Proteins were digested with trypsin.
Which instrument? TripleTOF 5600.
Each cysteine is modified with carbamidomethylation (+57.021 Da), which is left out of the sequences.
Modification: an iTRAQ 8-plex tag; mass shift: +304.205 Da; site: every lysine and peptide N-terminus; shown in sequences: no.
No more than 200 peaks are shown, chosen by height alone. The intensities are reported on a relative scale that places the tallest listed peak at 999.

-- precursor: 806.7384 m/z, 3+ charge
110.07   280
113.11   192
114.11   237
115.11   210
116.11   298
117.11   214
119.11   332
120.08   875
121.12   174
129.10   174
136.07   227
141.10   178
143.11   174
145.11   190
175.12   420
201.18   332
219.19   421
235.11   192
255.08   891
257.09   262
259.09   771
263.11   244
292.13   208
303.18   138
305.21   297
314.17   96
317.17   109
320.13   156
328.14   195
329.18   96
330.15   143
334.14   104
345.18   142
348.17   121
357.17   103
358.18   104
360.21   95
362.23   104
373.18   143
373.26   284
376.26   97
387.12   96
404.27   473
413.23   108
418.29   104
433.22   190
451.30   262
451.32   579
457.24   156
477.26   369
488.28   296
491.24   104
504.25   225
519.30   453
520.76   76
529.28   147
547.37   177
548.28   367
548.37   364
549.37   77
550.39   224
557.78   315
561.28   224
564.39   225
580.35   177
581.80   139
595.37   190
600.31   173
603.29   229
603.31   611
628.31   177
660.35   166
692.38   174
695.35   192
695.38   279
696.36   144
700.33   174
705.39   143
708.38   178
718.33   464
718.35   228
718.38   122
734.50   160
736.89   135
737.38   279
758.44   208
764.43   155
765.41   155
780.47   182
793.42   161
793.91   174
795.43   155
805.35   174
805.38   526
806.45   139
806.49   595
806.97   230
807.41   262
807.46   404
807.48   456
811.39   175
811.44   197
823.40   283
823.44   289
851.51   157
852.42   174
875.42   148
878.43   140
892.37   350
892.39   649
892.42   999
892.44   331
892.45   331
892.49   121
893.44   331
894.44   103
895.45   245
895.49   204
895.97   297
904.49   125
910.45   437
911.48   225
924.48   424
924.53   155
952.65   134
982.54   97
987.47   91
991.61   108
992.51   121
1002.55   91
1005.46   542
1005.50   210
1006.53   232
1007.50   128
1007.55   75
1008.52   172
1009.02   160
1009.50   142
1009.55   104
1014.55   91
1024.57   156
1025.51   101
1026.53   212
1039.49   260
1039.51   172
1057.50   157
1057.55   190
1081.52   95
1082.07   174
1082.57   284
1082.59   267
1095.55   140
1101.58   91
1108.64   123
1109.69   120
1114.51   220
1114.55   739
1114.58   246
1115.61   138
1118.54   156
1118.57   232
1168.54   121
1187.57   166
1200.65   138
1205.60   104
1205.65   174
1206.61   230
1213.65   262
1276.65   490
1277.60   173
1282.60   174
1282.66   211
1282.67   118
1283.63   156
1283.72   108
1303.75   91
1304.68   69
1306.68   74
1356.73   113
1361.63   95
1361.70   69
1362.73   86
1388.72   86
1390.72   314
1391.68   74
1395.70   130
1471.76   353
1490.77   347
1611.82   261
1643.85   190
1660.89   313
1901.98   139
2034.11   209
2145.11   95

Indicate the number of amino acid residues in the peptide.
20 residues.

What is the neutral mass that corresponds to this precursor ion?
2417.193 Da, which is the difference m/z − 1.00728 multiplied by 3.

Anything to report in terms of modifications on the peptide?
Yes - deamidation on N15.

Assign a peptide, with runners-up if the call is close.
GDAFQSFGVSLLSSN(+0.98)DDVVR 0.98

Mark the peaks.
113.11 -> tag reporter | 114.11 -> tag reporter | 115.11 -> tag reporter | 116.11 -> tag reporter | 117.11 -> tag reporter | 119.11 -> tag reporter | 121.12 -> tag reporter | 175.12 -> y1 | 314.17 -> int(DVV) | 334.14 -> int(DAF) | 362.23 -> b1 | 373.26 -> y3 | 477.26 -> b2 | 488.28 -> y4 | 603.31 -> y5 | 695.38 -> b4 | 700.33 -> y6-H2O | 718.33 -> y6 | 795.43 -> a5 | 823.44 -> b5 | 892.39 -> y8 | 892.45 -> b6-H2O | 893.44 -> b6-NH3 | 894.44 -> b6-NH3 13C | 910.45 -> b6 | 987.47 -> y9-H2O | 1005.46 -> y9 | 1039.51 -> b7-H2O | 1114.55 -> b8 | 1118.57 -> y10 | 1187.57 -> y11-H2O | 1205.60 -> y11 | 1282.66 -> b10-H2O | 1283.63 -> b10-NH3 | 1304.68 -> y12 | 1361.70 -> y13 | 1395.70 -> b11-H2O | 1490.77 -> y14-H2O

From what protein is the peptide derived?
Pyrroline-5-carboxylate reductase (Ahy_A06g026881, A0A445CM34), residues 51 to 70.

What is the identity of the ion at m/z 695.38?
For m/z 695.38, the assignment is b4: the first 4 residues (GDAF), charge 1+.